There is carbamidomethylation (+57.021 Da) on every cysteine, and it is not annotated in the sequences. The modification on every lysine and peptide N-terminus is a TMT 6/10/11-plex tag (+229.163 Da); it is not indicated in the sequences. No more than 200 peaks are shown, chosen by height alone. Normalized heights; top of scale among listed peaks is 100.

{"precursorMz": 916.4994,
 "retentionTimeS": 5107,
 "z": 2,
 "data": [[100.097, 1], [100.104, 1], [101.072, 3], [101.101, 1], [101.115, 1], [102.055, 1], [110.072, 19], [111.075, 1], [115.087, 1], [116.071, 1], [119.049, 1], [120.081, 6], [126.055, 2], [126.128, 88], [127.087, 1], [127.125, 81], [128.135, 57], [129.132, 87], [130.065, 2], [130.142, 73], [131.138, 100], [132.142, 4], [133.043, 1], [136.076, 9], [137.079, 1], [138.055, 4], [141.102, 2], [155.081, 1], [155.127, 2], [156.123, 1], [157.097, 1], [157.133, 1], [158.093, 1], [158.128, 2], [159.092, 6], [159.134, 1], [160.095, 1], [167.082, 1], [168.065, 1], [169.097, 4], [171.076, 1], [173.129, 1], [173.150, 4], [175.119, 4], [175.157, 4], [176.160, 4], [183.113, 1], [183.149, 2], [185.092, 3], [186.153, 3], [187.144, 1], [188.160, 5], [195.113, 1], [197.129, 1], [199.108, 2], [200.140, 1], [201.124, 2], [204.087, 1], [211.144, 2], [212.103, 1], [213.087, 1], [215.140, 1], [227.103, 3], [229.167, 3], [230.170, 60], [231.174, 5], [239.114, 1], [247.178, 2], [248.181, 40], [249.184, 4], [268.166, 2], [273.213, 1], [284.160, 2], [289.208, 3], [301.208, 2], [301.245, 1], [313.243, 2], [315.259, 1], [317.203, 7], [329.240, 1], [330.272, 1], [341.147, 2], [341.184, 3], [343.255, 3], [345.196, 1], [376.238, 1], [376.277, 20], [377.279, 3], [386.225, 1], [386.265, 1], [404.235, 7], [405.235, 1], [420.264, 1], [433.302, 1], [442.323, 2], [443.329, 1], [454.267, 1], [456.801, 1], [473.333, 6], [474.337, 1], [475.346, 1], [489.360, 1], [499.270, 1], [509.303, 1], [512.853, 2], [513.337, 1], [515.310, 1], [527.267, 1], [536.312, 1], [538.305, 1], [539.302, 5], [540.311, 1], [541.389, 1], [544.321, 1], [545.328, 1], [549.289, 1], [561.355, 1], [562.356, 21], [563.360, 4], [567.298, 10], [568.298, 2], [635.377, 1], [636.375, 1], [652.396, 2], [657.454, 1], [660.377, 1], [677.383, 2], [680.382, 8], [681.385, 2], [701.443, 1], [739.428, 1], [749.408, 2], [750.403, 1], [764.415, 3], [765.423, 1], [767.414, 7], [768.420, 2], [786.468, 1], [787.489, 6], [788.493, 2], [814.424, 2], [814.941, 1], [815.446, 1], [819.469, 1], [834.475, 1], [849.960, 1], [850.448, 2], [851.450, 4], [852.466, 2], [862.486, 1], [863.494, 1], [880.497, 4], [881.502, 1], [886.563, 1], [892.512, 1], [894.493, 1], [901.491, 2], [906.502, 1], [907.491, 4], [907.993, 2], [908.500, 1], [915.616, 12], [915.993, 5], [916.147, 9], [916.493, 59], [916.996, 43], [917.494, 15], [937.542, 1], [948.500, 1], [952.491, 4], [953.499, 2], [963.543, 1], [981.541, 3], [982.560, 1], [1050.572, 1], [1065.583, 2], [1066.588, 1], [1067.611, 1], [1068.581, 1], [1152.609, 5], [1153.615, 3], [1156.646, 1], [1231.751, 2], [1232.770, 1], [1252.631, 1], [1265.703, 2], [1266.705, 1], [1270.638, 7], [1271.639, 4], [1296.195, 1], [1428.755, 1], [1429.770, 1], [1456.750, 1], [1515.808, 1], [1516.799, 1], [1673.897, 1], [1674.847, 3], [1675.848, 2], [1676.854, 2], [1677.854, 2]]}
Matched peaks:
376.277: y1 +K
562.356: y2 +W
677.383: y3 +D
764.415: y4 +S
851.450: y5 +S
952.491: y6 +T
1065.583: y7 +L
1152.609: y8 +S
1265.703: y9 +L
1428.755: y10 +Y
317.203: b1 +S
404.235: b2 +S
567.298: b3 +Y
680.382: b4 +L
767.414: b5 +S
880.497: b6 +L
981.541: b7 +T
1068.581: b8 +S
1270.638: b10 +SD
386.225: b2-18
549.289: b3-18
749.408: b5-18
862.486: b6-18
963.543: b7-18
1050.572: b8-18
1252.631: b10-18
289.208: a1
376.238: a2
539.302: a3
907.491: p-18(2+)
916.493: p(2+)
136.076: Imm-Y
159.092: Imm-W
230.170: tag ion
126.128: reporter ion
127.125: reporter ion
128.135: reporter ion
129.132: reporter ion
130.142: reporter ion
131.138: reporter ion
132.142: reporter ion M+1
137.079: Imm-Y M+1
160.095: Imm-W M+1
231.174: tag ion M+1
377.279: y1 M+1
405.235: b2 M+1
563.360: y2 M+1
568.298: b3 M+1
681.385: b4 M+1
765.423: y4 M+1
768.420: b5 M+1
863.494: b6-18 M+1
881.502: b6 M+1
907.993: p-18(2+) M+1
908.500: p-18(2+) M+2
916.996: p(2+) M+1
917.494: p(2+) M+2
953.499: y6 M+1
1066.588: y7 M+1
1153.615: y8 M+1
1266.705: y9 M+1
1271.639: b10 M+1
1429.770: y10 M+1
Candidate: SSYLSLTSSDWK, 99%
PTMs: only the fixed ones
Calculated mass: 1830.9769 Da
Bond coverage: 11 of 11
Residues whose order the peaks leave open: none

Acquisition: The sample was sourced from Bos taurus. Experimental condition: material: serum. Enzymatic digestion was performed using trypsin. Instrument for these spectra: Q Exactive.